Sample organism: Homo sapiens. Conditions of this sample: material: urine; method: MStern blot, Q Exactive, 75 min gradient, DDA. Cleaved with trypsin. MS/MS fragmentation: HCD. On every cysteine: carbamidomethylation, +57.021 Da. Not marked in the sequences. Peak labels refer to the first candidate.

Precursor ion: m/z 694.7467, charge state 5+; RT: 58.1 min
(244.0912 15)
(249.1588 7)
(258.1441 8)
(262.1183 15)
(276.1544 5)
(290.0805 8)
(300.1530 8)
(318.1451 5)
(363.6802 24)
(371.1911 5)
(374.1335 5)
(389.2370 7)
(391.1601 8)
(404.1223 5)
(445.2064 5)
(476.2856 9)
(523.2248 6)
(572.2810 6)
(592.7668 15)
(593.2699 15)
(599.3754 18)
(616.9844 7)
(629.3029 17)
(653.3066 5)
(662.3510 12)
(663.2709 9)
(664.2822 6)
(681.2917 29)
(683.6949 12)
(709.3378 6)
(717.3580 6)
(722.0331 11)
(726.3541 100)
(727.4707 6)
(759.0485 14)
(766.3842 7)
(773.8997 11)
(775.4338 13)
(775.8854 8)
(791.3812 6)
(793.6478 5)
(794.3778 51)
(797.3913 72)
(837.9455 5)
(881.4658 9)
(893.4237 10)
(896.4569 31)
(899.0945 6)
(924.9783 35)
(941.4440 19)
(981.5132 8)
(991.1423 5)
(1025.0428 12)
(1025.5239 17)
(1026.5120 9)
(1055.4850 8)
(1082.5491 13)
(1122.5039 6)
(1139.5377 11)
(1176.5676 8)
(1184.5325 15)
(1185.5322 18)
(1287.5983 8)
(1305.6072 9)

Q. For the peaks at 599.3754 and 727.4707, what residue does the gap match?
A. gap=128.0953; residue=lysine (K); residue mass=128.0950

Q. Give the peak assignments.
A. 258.1441 (y2-H2O), 276.1544 (y2), 300.1530 (b3), 371.1911 (b4), 389.2370 (y3), 404.1223 (int. CEN), 476.2856 (int. LAKY), 599.3754 (y5), 616.9844 (y15+++), 653.3066 (y10++), 662.3510 (b6), 683.6949 (y17+++), 717.3580 (y11++), 722.0331 (y18+++), 727.4707 (y6), 773.8997 (y12++), 775.4338 (b7), 837.9455 (y13++), 881.4658 (y14++), 899.0945 (y22+++), 924.9783 (y15++), 981.5132 (y16++), 991.1423 (y24+++), 1025.0428 (y17++), 1082.5491 (y18++), 1176.5676 (y9), 1287.5983 (y10-H2O), 1305.6072 (y10)

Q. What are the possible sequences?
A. ADLAKYICENQDSISSKLKECCEKPLLEK
Confidence: high
Likely co-fragmented peptide: AHGQESAIFNEVAPGYFSR (3+), giving 523.2248 (b5), 572.2810 (y4), 629.3029 (y5), 681.2917 (b7), 726.3541 (y6), 794.3778 (b8), 797.3913 (y7), 896.4569 (y8), 941.4440 (b9), 1055.4850 (b10), 1139.5377 (y10), 1184.5325 (b11)